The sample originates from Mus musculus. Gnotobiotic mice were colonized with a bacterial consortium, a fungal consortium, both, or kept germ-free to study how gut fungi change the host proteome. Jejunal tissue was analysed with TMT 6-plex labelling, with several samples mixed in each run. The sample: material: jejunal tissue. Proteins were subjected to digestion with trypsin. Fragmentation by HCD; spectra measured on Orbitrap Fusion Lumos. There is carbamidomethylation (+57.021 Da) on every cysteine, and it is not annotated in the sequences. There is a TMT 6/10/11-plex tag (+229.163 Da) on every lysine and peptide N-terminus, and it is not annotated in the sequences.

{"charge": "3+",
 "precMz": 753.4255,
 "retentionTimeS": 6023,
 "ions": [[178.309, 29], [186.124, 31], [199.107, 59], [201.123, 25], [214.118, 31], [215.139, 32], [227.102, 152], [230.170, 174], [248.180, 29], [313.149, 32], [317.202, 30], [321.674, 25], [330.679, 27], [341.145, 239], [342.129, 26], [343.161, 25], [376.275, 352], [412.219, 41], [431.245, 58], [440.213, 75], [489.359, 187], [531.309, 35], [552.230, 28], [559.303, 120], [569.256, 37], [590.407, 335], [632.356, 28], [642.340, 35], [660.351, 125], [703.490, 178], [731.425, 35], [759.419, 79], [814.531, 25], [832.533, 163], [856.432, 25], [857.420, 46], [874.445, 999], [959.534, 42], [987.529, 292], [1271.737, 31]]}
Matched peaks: int. NV-CO = 186.12, int. PE-CO = 199.11, int. TV = 201.12, int. NV = 214.12, int. IT = 215.14, int. PE = 227.10, tag ion = 230.17, b1 = 317.20, int. PEN = 341.15, int. ENV = 343.16, y1 = 376.28, b2 = 431.25, int. PENV = 440.21, y2 = 489.36, a3 = 531.31, b3 = 559.30, int. PENVE = 569.26, y3 = 590.41, a4 = 632.36, b4-H2O = 642.34, b4 = 660.35, y4 = 703.49, a5 = 731.43, b5 = 759.42, y5 = 832.53, b6-H2O = 856.43, b6-NH3 = 857.42, b6 = 874.45, a7 = 959.53, b7 = 987.53, y9 = 1271.74
Rank 1: SNQTVDIPENVEITLK
Chance of being right: 99%
Mods: only the fixed ones; Molecular formula: C93[13C]8H170N22[15N]2O33; Calculated mass: 2257.2571 Da; Explained intensity: 94%; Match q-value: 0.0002; Precursor neutral mass: 2257.255 Da; Cleavage: one end was not made by the enzyme; Order taken from the database: P8-V11